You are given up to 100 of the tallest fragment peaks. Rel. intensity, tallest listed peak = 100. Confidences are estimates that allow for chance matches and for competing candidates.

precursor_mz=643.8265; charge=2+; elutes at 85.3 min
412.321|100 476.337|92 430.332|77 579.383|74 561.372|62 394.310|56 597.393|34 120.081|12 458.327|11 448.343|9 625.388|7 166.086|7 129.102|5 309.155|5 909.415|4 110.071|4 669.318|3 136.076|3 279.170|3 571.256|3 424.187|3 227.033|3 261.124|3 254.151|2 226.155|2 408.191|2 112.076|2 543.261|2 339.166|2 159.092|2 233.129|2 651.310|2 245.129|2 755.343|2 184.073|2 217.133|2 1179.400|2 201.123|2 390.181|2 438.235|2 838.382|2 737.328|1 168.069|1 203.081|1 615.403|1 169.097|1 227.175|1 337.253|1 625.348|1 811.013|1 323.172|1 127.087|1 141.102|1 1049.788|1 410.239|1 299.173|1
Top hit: FPYYPSPGVLF (confidence 90%)
Mods: none; Molecular formula: C67H87N11O15; Precursor mass error: +0.1 ppm; Explained intensity: 7%; Taxon: Homo sapiens; Neutral mass: 1285.638 Da; Order not fixed by the main ion series: F1-P2, P5-S6, P7-G8
Peak assignments:
y(1) +F: 166.086
y(2) +L: 279.170
b(2) +FP: 245.129
b(3) +Y: 408.191
b(4) +Y: 571.256
b(6) +PS: 755.343
b(8) +PG: 909.415
b(3)-H2O: 390.181
b(6)-H2O: 737.328
a(2): 217.133
a(4): 543.261
imm(F): 120.081
imm(Y): 136.076

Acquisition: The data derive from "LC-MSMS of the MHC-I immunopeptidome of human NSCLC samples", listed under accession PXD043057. Sample species: Homo sapiens. The sample: material: lung tumor tissue; clinical group: non-small cell lung carcinoma; extract: MHC class I immunoprecipitation (W6/32), eluted peptides. Peptides analyzed as is, no protease digest. The instrument used was orbitrap.